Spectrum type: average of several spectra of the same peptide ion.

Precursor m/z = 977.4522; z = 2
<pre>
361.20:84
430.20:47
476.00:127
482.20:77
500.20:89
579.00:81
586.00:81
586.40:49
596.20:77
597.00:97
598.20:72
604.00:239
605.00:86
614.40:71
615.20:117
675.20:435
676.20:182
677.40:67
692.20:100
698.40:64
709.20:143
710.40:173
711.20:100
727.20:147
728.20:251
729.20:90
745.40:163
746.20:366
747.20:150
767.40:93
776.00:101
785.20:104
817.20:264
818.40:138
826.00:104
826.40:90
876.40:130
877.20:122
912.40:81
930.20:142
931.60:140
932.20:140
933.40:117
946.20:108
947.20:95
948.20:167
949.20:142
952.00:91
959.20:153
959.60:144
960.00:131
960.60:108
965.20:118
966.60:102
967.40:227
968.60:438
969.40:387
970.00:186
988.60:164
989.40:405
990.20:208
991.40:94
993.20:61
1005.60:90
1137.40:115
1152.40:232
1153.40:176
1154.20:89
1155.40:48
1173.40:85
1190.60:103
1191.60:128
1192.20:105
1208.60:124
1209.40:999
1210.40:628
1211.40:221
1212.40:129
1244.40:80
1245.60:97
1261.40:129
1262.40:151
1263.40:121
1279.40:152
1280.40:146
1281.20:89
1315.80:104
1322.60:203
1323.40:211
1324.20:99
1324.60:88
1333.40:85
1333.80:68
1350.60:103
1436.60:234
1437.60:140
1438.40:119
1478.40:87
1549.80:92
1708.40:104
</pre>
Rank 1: AMTTLNIGYGDAAAQDDAR
How sure: 99%
Formula: C80H128N24O31S | Share of listed intensity explained: 55% | Cleavages seen: 15 of 18 | Stretches of unproven order: A1-M2, D17-R19
Ions assigned:
y12 1209.40
y12 iso1 1210.40
prec-H2O^2 968.60
y6 675.20
y10 989.40
y7 746.20
y8 817.20
b7-NH3 or y7-H2O 728.20
y5 604.00
y14 1436.60
y11 1152.40
y13 iso1 1323.40
y13 1322.60
y6 iso1 676.20
y11 iso1 1153.40
b7 745.40
b13 1279.40
b13-NH3 1262.40
y7 iso1 747.20
b7-H2O 727.20
b13 iso1 1280.40
y14 iso1 1437.60
y9 932.20
y17^2 876.40
b13-H2O 1261.40
y4 476.00
b12 1208.60
b13-NH3 iso1 1263.40
b9 965.20
b6-NH3 615.20
b11 1137.40
b8-NH3 785.20
y16^2 826.00
b14 1350.60
y15 1549.80
b5-H2O 500.20
y5 iso1 605.00
y3 361.20
y12-H2O^2 596.20
b6-H2O 614.40
y5-H2O 586.40

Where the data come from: The sample comes from Danio rerio. MS/MS fragmentation: CID. Fragment masses are of low resolution, good to about 0.5 m/z.